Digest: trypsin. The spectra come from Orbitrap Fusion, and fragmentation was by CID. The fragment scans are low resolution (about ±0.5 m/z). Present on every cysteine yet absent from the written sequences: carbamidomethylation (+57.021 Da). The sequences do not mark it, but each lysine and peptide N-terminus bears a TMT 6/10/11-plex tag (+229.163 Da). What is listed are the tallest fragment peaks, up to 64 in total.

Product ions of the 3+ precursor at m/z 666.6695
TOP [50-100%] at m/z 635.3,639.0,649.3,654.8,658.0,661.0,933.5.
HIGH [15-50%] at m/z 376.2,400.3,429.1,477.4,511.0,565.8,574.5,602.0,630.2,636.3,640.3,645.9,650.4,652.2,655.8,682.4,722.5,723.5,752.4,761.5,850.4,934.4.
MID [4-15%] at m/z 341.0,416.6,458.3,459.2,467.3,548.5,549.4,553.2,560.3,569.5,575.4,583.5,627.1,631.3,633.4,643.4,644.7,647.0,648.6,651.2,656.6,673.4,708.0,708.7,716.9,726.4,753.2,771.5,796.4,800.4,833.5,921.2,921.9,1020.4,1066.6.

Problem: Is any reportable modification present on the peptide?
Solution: No, none to report.

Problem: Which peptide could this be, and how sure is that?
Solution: NDSYSHSQQSSATK
Match confidence: near certain, 99%

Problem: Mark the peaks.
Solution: 376.2 y1, 467.3 b6^2+, 477.4 y2, 511.0 b7^2+, 548.5 y3, 602.0 y9^2+, 635.3 y4, 636.3 y4 isotope, 639.0 b9^2+, 661.0 p-H2O^3+, 682.4 b10^2+, 722.5 y5, 723.5 y5 isotope, 761.5 b12^2+ or y12-H2O^2+, 796.4 b5, 833.5 y6-NH3, 850.4 y6, 933.5 b6, 934.4 b6 isotope, 1020.4 b7

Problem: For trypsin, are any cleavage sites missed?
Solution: Count: 0.

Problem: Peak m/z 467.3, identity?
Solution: m/z 467.3 is b6^2+: the first 6 residues (NDSYSH), charge 2+.

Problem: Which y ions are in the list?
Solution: y1, y2, y3, y4, y5, y6 and y9.